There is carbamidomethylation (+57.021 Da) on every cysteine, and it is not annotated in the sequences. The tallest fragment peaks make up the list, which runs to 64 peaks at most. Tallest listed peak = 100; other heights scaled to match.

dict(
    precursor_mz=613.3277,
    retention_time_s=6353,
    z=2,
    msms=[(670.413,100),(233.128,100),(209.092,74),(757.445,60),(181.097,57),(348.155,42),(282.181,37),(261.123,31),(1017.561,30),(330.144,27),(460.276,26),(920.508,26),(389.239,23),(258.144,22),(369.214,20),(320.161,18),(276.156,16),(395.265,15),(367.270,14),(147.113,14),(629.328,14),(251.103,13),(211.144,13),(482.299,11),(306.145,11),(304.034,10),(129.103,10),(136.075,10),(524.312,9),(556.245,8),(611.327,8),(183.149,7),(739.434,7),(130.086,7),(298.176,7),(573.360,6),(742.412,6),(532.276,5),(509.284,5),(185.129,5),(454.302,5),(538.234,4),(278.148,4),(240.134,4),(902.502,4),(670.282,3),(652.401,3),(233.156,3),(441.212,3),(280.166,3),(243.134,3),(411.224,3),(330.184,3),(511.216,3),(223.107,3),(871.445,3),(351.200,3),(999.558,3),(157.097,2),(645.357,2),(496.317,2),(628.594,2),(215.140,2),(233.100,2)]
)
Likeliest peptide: (-17.03)-QPPYSPLAIEK, probability 0.99
Modifications: cyclisation to pyroglutamate on the N-terminus | Chemical formula: C58H88N12O17 | Theoretical neutral mass: 1224.6390 Da | Precursor mass error: +1.5 ppm | Matched intensity: 87% | Backbone bonds with an ion: 9 of 10 | Residues whose order the peaks leave open: Q1-P2
Fragment annotation:
129.103: y1-H2O
130.086: y1-NH3
136.075: imm(Y)
147.113: y1
181.097: a2
183.149: internal-PL-CO
185.129: internal-LA
209.092: b2
211.144: internal-PL
215.140: internal-IE-CO
223.107: internal-YS-CO
233.128: internal-PY-CO
243.134: internal-IE
251.103: internal-YS
258.144: y2-H2O
261.123: internal-PY
276.156: y2
278.148: a3
280.166: internal-SPL-H2O
282.181: internal-PLA
298.176: internal-SPL
306.145: b3
330.144: internal-PYS-H2O
348.155: internal-PYS
369.214: internal-SPLA
389.239: y3
395.265: internal-PLAI
460.276: y4
509.284: y9++
538.234: b5-H2O
556.245: b5
573.360: y5
629.328: internal-PYSPLA
652.401: y6-H2O
670.413: y6
739.434: y7-H2O
757.445: y7
902.502: y8-H2O
920.508: y8
999.558: y9-H2O
1017.561: y9

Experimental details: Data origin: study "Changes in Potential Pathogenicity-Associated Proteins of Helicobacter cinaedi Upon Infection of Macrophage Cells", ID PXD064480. The sample was taken from Helicobacter cinaedi CCUG 18818 = ATCC BAA-847. Conditions of this sample: strain: ATCC BAA-847. Proteolysis was carried out with trypsin. Mass spectrometer used: Q Exactive HF.